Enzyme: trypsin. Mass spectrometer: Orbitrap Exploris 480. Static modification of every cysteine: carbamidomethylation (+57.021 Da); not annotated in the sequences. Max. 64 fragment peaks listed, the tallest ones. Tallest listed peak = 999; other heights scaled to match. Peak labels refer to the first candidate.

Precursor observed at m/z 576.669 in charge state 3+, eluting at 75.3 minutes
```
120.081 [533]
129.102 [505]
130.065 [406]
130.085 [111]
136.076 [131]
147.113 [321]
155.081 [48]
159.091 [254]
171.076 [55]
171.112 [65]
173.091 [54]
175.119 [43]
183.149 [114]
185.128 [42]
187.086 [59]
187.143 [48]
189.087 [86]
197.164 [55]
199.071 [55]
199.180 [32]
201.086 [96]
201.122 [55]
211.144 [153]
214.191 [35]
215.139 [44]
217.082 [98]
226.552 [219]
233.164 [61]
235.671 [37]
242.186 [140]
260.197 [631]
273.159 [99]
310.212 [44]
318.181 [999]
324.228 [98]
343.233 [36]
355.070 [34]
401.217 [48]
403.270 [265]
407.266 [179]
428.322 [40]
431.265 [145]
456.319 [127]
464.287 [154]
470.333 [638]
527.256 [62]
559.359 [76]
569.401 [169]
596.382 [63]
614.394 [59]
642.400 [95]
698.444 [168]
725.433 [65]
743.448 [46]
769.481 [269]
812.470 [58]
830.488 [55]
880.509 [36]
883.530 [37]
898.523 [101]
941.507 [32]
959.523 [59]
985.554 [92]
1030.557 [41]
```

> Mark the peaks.
- 147.113: y(1)
- 260.197: y(2)
- 187.143: y(3)++
- 470.333: y(4)
- 235.671: y(4)++
- 569.401: y(5)
- 698.444: y(6)
- 769.481: y(7)
- 898.523: y(8)
- 985.554: y(9)
- 242.186: b(2)
- 343.233: b(3)
- 456.319: b(4)
- 642.400: b(5)
- 743.448: b(6)
- 959.523: b(8)
- 1030.557: b(9)
- 129.102: y(1)-H2O
- 130.085: y(1)-NH3
- 880.509: y(8)-H2O
- 725.433: b(6)-H2O
- 812.470: b(7)-H2O
- 941.507: b(8)-H2O
- 214.191: a(2)
- 428.322: a(4)
- 171.076: TS-H2O internal
- 173.091: EA-CO internal
- 183.149: PI-CO internal
- 189.087: TS internal
- 199.071: SE-H2O internal
- 201.086: EA internal
- 211.144: PI internal
- 215.139: IT internal
- 217.082: SE internal
- 310.212: VPI internal
- 324.228: PIL internal
- 401.217: TIW internal
- 159.091: imm W

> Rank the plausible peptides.
KITIWTSEAQ(+0.98)VPILK
Est. probability: 99%
Runners-up: -

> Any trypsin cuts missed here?
Missed cleavages: 1; C-terminal to K1.

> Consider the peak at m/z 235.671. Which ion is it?
The ion at m/z 235.671 is y(4)++, corresponding to the last 4 residues (PILK), charge 2+.

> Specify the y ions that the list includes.
y1, y2, y3, y4, y5, y6, y7, y8 and y9.